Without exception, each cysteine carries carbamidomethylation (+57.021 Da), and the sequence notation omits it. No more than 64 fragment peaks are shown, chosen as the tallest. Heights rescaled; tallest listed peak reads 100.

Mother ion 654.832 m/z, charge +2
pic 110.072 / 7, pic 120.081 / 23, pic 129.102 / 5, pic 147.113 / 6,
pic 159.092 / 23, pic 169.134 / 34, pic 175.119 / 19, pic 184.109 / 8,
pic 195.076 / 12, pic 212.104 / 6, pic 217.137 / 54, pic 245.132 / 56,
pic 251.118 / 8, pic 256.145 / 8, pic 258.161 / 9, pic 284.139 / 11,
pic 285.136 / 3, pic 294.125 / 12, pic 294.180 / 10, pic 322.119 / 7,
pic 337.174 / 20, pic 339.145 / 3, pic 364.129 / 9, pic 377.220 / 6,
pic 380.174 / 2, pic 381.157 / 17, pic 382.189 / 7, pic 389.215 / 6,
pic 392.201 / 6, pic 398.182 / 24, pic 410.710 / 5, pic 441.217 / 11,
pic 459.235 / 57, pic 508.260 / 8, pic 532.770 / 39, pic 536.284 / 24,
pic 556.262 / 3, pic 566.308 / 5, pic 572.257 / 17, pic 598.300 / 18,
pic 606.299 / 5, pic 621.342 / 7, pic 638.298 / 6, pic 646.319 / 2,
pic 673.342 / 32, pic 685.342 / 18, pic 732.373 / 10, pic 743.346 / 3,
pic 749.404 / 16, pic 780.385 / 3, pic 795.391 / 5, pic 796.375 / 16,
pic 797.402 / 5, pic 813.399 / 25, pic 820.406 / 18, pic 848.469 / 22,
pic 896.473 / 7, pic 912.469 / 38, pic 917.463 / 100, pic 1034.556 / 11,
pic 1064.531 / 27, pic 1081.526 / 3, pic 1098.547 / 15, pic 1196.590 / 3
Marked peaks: 110.072 Imm-H, 120.081 Imm-F, 175.119 y1, 217.137 a2, 245.132 b2, 285.136 int(FH), 337.174 y5^2, 382.189 int(PFH), 389.215 y3, 392.201 b3, 410.710 y6^2, 459.235 y7^2, 532.770 y8^2, 536.284 y4, 646.319 parent-NH3^2, 673.342 y5, 820.406 y6, 917.463 y7, 1064.531 y8
Candidates, best first:
1. LMFPFHFVDR 0.99
Chemical formula: C64H89N15O13S
Theoretical neutral mass: 1307.6485 Da
Intensity explained: 50%
Source protein: Small ribosomal subunit protein uS9m (MRPS9, P82933)
Location: 313-322
Observed mass: 1307.649 Da
Order not shown by the fragments: L1-M2, V8-D9
Likely also present: NPWVQIMM(ox)FK, 2+, precursor 655.33. Ions: 147.113 y1, 212.104 b2, 294.180 y2, 398.182 b3, 441.217 y3, 572.257 y4, 685.342 y5, 813.399 y6, 912.469 y7, 1098.547 y8

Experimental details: This sample is of Homo sapiens origin. The method of fragmentation was HCD.